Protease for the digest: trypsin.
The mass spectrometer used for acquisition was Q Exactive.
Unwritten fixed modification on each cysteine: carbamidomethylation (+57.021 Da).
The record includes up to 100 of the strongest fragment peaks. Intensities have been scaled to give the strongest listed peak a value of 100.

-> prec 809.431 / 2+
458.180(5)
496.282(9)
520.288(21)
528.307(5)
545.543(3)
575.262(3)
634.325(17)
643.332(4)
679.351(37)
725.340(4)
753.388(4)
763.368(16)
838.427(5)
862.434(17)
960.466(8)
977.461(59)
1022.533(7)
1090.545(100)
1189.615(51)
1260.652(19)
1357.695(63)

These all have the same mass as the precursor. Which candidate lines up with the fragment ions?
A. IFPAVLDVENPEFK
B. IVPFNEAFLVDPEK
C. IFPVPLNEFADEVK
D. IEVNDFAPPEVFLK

Option A: IFPAVLDVENPEFK.

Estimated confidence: 99%
Peaks accounted for: 634.325 [y5], 763.368 [y6], 862.434 [y7], 977.461 [y8], 1090.545 [y9], 1189.615 [y10], 1260.652 [y11], 1357.695 [y12], 679.351 [y12 2+], 496.282 [PAVLD internal]